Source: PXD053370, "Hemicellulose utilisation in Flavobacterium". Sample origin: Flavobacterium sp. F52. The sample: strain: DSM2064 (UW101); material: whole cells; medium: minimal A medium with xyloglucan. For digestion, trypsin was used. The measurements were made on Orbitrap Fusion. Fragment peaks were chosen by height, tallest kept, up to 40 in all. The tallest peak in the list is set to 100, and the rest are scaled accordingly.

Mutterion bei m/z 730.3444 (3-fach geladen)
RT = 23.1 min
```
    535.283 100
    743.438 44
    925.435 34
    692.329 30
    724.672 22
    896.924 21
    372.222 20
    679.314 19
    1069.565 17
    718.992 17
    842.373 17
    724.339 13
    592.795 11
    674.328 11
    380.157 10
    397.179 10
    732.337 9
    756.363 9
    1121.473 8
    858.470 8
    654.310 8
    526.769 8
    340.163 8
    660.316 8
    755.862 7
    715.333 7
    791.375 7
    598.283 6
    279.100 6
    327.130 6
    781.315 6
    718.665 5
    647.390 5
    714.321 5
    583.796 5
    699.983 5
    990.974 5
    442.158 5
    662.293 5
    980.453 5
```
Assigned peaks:
743.438 y6
372.222 y6^2+
858.470 y7
1069.565 y9
535.283 y9^2+
592.795 y10^2+
674.328 y11^2+
755.862 y12^2+
791.375 y13^2+
896.924 y15^2+
925.435 y16^2+
692.329 y18^3+
340.163 b3
397.179 b4
679.314 b7
842.373 b8
526.769 y9-NH3^2+
583.796 y10-H2O^2+
980.453 y17-H2O^2+
380.157 b4-NH3
662.293 b7-NH3
724.339 prec-H2O^3+
724.672 prec-NH3^3+
327.130 internal-YY
442.158 internal-YYD
756.363 y12^2+ isotope
What it could be:
* NPQGPNAYYDPNDPTEIKR (firm)
Modifications: none; Matched intensity: 82%; Bonds covered: 10 of 18; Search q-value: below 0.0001; Observed mass: 2188.011 Da; Order taken from the database: P2-Q3, P5-N6, P11-N12, P14-R19